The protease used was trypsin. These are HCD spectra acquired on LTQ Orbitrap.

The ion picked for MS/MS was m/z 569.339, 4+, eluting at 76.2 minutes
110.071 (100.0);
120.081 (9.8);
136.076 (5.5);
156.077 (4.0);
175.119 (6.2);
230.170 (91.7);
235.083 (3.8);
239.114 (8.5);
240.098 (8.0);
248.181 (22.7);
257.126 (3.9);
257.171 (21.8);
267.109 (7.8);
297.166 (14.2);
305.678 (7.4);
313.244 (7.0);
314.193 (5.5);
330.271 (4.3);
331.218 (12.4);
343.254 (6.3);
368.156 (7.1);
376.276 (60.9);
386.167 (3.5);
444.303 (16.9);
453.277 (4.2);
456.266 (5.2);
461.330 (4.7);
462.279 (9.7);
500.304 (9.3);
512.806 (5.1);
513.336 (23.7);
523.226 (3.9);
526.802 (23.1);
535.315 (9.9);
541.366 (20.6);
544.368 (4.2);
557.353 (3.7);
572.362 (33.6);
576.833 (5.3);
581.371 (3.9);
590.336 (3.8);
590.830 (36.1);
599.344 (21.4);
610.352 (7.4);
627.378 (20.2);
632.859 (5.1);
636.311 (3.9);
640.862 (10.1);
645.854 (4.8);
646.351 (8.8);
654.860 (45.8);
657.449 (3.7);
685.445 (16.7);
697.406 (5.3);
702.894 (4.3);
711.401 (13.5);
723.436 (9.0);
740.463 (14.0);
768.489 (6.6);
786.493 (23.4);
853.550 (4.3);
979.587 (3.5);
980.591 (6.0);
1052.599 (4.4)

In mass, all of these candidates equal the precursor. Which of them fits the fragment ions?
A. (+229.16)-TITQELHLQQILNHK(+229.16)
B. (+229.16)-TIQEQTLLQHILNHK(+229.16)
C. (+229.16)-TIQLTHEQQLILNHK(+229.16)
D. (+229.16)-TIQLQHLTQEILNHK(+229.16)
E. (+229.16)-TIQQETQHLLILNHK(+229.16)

C = (+229.16)-TIQLTHEQQLILNHK(+229.16). Counting the matched b and y ions gives 12 for A, 12 for B, 18 for C, 12 for D and 13 for E.

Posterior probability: 0.99
Labelled peaks:
110.071  immonium H
230.170  tag ion
239.114  int. TH
257.126  int. QQ
257.171  y2++
267.109  int. HE
305.678  y3-NH3++
314.193  y3++
331.218  b1
368.156  int. THE
376.276  y1
386.167  int. EQQ
444.303  b2
453.277  b6-H2O++
462.279  b6++
513.336  y2
523.226  int. HEQQ
526.802  b7++
544.368  a3
572.362  b3
590.830  b8++
610.352  y3-NH3
627.378  y3
645.854  b9-H2O++
646.351  b9-NH3++
654.860  b9++
657.449  a4
685.445  b4
702.894  b10-NH3++
711.401  b10++
723.436  y4-NH3
740.463  y4
768.489  b5-H2O
786.493  b5
853.550  y5
1052.599  b7